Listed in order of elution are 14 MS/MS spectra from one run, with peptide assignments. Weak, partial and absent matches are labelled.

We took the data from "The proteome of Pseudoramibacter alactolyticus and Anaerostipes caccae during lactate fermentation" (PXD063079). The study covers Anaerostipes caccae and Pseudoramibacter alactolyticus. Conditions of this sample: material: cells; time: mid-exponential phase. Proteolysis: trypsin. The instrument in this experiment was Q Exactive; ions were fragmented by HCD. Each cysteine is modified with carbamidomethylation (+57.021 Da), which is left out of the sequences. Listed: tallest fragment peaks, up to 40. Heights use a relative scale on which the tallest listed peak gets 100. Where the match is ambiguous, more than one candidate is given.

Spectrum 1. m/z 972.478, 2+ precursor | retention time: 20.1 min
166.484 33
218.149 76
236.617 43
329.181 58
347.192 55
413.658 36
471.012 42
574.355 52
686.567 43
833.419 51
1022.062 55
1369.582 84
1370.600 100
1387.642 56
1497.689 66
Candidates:
- YDSAQGRYELADKVEAK isolated at M+1 (0.75)
- YDSAQ[+0.9840]GRYELADKVEAK (0.10)
Peak assignments for the first candidate: 218.149 -> y2, 1497.689 -> b13, 329.181 -> y3-H2O, 347.192 -> y3, 574.355 -> y5

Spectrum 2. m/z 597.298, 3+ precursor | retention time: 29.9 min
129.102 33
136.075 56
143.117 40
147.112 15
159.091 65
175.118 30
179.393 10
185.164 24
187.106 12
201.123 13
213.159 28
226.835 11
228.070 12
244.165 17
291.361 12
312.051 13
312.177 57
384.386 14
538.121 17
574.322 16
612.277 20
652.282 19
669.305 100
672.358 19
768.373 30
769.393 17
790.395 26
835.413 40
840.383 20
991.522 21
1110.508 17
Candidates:
- KVTDDLYWVGANDHR isolated at M+1 (0.99)
Peak assignments: 669.305 -> y6, 159.091 -> imm W, 312.177 -> y2, 136.075 -> imm Y, 835.413 -> b7, 768.373 -> y7, 175.118 -> y1, 612.277 -> y5, 652.282 -> y6-NH3, 672.358 -> b6, 201.123 -> VT internal

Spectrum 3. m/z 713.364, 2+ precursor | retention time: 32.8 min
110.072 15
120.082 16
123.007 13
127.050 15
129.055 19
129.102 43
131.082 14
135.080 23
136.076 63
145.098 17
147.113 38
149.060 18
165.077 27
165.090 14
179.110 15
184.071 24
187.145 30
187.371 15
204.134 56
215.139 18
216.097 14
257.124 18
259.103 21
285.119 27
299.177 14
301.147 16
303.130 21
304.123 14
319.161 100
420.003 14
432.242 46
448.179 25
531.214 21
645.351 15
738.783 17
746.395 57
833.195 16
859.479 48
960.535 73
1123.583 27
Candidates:
- GSGTYTITNVLN[+0.9840]GK (0.99)
Peak assignments: 319.161 -> y3, 960.535 -> y9, 136.076 -> imm Y, 746.395 -> y7, 204.134 -> y2, 859.479 -> y8, 432.242 -> y4, 129.102 -> y1-H2O, 147.113 -> y1, 187.145 -> TI-CO internal, 1123.583 -> y10, 285.119 -> b4-H2O, 448.179 -> b5-H2O, 184.071 -> b3-H2O, 303.130 -> b4, 215.139 -> TI internal, 301.147 -> y3-H2O, 127.050 -> b2-H2O, 645.351 -> y6, 216.097 -> TN internal

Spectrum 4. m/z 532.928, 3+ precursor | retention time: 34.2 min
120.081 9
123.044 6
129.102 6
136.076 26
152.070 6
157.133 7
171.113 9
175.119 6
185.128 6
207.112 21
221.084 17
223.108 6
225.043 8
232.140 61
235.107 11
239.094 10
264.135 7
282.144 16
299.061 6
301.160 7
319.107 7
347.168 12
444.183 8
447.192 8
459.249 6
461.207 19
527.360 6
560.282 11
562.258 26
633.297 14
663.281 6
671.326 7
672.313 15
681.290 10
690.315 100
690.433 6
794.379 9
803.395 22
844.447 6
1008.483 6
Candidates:
- YAPTTM[+15.9949]LIGATNN[+0.9840]GR (0.90)
- YAP[+15.9949]TTMLIGATNN[+0.9840]GR (0.10)
Peak assignments for the first candidate: 690.315 -> y7, 232.140 -> y2, 562.258 -> y5, 136.076 -> imm Y, 803.395 -> y8, 207.112 -> a2, 461.207 -> y4, 633.297 -> y6, 347.168 -> y3, 235.107 -> b2, 681.290 -> b6, 794.379 -> b7, 171.113 -> IG internal, 444.183 -> y4-NH3, 447.192 -> PTTM[+15.9949] internal, 663.281 -> b6-H2O, 175.119 -> y1

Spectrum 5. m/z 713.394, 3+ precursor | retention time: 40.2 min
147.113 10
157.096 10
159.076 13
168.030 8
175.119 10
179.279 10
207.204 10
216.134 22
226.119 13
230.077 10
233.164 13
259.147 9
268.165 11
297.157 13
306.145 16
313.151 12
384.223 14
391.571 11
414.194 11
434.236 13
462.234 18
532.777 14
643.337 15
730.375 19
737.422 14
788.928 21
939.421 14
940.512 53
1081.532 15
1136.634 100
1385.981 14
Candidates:
- GVTGFVGPASKPVPLSPEELR isolated at M+1 (0.90)
Peak assignments: 1136.634 -> y10, 940.512 -> y8, 216.134 -> SK internal, 788.928 -> y15^2, 730.375 -> y6, 462.234 -> b5, 306.145 -> TGF internal, 643.337 -> y5, 384.223 -> PASK internal, 159.076 -> TG internal, 434.236 -> a5, 297.157 -> b4-H2O, 226.119 -> GPA internal, 313.151 -> GPAS internal, 175.119 -> y1, 157.096 -> b2

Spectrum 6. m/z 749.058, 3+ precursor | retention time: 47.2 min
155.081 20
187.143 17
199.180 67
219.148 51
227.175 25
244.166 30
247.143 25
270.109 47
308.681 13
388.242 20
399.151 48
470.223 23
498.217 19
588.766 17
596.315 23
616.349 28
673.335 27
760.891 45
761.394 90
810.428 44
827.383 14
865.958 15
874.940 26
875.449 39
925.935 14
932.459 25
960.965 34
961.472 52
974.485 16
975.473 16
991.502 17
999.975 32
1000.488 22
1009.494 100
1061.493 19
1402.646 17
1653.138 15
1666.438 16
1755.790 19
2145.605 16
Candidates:
- ILPGDEVSLELSPYDLDRGR isolated at M+1 (0.99)
Peak assignments: 1009.494 -> y18^2, 761.394 -> y13^2 isotope, 199.180 -> a2, 961.472 -> y17^2 isotope, 399.151 -> PGDE internal, 270.109 -> PGD internal, 760.891 -> y13^2, 810.428 -> y14^2, 875.449 -> y15^2 isotope, 960.965 -> y17^2, 616.349 -> y5, 673.335 -> y18^3, 874.940 -> y15^2, 227.175 -> b2, 932.459 -> y16^2, 596.315 -> y10^2, 1000.488 -> y18-H2O^2, 388.242 -> y3, 155.081 -> PG internal, 1061.493 -> y9-NH3, 498.217 -> PGDEV internal, 991.502 -> y8, 974.485 -> y8-NH3, 308.681 -> y5^2

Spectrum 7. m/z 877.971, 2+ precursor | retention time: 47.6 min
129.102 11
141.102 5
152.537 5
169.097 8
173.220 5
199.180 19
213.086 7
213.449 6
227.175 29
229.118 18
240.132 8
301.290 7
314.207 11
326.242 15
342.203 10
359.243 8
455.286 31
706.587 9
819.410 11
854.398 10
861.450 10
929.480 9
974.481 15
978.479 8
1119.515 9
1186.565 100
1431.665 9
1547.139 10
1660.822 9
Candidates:
- IIVEIPDGSNIEDIAR isolated at M+1 (0.90)
Peak assignments: 1186.565 -> y11, 455.286 -> b4, 227.175 -> b2, 199.180 -> a2, 229.118 -> VE internal, 326.242 -> b3, 974.481 -> y9, 342.203 -> IVE internal, 359.243 -> y3, 213.086 -> PD internal

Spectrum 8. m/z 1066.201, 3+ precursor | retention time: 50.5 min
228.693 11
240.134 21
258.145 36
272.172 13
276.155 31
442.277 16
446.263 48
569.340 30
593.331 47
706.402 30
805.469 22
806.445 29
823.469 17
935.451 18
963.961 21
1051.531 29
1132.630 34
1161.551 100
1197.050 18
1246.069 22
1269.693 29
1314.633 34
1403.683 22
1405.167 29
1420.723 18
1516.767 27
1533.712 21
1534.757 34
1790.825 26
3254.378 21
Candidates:
- KNNLVHVMDGYFDQGAHHLNVNVFGIEK isolated at M+1 (0.85)
- none of these (0.15)
Peak assignments: 446.263 -> y4, 593.331 -> y5, 258.145 -> y2-H2O, 1132.630 -> y10, 276.155 -> y2, 706.402 -> b6, 569.340 -> b5, 806.445 -> y7, 1051.531 -> b9, 1269.693 -> y11, 805.469 -> b7, 963.961 -> b17^2, 1533.712 -> b13

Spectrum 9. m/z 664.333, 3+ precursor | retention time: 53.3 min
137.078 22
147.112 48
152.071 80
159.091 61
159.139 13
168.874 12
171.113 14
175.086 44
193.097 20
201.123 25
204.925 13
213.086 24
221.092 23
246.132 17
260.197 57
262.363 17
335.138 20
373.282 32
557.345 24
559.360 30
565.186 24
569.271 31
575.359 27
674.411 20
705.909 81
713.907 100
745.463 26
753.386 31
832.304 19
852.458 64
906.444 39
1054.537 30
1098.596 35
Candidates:
- YGNDDPRADEIAVW[+15.9949]LLK (0.70)
- none of these (0.30)
Peak assignments: 713.907 -> y12^2, 159.091 -> imm W, 260.197 -> y2, 147.112 -> y1, 373.282 -> y3, 569.271 -> PRADE internal, 575.359 -> y4, 745.463 -> y6, 565.186 -> b5, 213.086 -> DP internal, 557.345 -> y4-H2O, 221.092 -> b2, 193.097 -> a2, 674.411 -> y5, 335.138 -> b3, 171.113 -> AV internal

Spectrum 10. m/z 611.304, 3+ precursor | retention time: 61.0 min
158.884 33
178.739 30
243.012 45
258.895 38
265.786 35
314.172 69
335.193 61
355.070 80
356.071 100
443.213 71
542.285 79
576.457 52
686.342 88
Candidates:
- LDVDVVLECTGFFTSK isolated at M+2 (0.75)
- none of these (0.25)
Peak assignments: 686.342 -> y6, 542.285 -> b5, 443.213 -> b4, 314.172 -> VDV internal, 335.193 -> y3

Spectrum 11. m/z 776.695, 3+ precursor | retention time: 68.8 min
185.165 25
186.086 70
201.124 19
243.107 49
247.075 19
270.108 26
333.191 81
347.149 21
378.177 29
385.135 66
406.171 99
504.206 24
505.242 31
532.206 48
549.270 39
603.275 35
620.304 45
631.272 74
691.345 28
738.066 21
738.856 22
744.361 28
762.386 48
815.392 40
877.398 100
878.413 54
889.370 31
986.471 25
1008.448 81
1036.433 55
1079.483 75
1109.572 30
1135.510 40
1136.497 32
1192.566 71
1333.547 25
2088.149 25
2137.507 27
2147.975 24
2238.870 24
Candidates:
- NAGYVPGDDFVLAMDAAASEWK isolated at M+1 (0.99)
Peak assignments: 877.398 -> y8, 406.171 -> b4, 1008.448 -> y9, 333.191 -> y2, 1079.483 -> y10, 631.272 -> PGDDFV internal, 1192.566 -> y11, 186.086 -> b2, 385.135 -> PGDD internal, 1036.433 -> b10, 243.107 -> b3, 532.206 -> PGDDF internal, 762.386 -> y7, 620.304 -> y5, 1135.510 -> b11, 549.270 -> y4, 603.275 -> y5-NH3, 889.370 -> b9, 505.242 -> b5, 378.177 -> a4, 691.345 -> y6, 744.361 -> y7-H2O, 270.108 -> PGD internal, 247.075 -> MD internal

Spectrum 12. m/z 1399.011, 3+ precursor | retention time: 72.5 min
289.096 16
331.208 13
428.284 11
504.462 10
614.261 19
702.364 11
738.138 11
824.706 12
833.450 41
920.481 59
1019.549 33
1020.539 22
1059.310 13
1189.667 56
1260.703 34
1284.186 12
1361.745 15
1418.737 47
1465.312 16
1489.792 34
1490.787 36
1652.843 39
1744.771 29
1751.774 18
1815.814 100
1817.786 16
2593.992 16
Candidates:
- ILFEDEVHEM[+15.9949]EENLAPDICGALYAGTAGLVSPYELGVR isolated at M+1 (0.80)
- ILFEDEVH[+15.9949]EMEENLAPDICGALYAGTAGLVSPYELGVR isolated at M+1 (0.10)
Peak assignments for the first candidate: 1815.814 -> b15, 920.481 -> y8, 1189.667 -> y11, 1418.737 -> y14, 833.450 -> y7, 1652.843 -> y16, 1490.787 -> y15 isotope, 1260.703 -> y12, 1489.792 -> y15, 1019.549 -> y9, 1744.771 -> b14, 614.261 -> PDICGA internal, 289.096 -> CGA internal, 1361.745 -> y13, 331.208 -> y3

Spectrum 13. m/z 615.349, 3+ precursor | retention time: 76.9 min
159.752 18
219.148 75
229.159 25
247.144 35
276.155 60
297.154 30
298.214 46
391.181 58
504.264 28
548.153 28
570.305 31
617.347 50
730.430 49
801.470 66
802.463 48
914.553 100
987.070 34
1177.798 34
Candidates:
- VFADTPQAVLALILDEK isolated at M+1 (0.99)
Peak assignments: 914.553 -> y8, 219.148 -> a2, 801.470 -> y7, 276.155 -> y2, 391.181 -> y3, 617.347 -> y5, 730.430 -> y6, 298.214 -> LAL internal, 247.144 -> b2, 297.154 -> PQA internal, 504.264 -> y4

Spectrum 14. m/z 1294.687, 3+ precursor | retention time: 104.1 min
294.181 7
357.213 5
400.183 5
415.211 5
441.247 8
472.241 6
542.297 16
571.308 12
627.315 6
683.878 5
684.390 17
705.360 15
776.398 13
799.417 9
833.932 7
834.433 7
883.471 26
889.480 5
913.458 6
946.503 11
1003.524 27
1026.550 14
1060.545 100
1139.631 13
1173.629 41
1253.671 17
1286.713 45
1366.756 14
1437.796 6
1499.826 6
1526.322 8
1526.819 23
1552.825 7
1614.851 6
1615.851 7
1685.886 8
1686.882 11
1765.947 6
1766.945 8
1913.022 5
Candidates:
- AVNQVIKQQPM[+15.9949]LHAVVSEN[+0.9840]GTQRILADYPEFVIR isolated at M+1 (0.35)
- AVNQVIKQQPM[+15.9949]LHAVVSENGTQRILADYPEFVIR isolated at M+2 (0.20)
- none of these (0.45)
Peak assignments for the first candidate: 1253.671 -> b11, 1366.756 -> b12, 1552.825 -> b28-NH3^2, 889.480 -> y15^2, 683.878 -> b12^2